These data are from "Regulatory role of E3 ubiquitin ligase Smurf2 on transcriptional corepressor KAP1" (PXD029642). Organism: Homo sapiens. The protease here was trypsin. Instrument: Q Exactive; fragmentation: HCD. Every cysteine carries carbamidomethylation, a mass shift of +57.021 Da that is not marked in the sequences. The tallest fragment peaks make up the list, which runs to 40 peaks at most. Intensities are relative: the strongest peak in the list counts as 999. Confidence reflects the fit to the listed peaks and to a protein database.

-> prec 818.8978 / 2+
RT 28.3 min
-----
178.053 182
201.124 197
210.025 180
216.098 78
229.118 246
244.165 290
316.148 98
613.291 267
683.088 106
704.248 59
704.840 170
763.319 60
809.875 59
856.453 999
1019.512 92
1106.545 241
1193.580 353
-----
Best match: DLSQSSYPGDNTKPK
Confidence: secure
Other possibilities: none found
Modified residues: none; Elemental formula: C69H109N19O27; Error: +4.3 ppm; Bonds covered: 7 of 14; From protein: Zinc finger protein 543 (ZNF543, Q08ER8); Taxon: Homo sapiens; Neutral mass: 1635.781 Da; Order not fixed by the main ion series: D1-L2, P8-K13, P14-K15
Ion assignments: 201.124 = a_2, 216.098 = int(SQ), 229.118 = b_2, 244.165 = y_2, 316.148 = b_3, 613.291 = int(PGDNTK), 704.840 = y_13^2, 763.319 = b_7-18, 856.453 = y_8, 1019.512 = y_9, 1106.545 = y_10, 1193.580 = y_11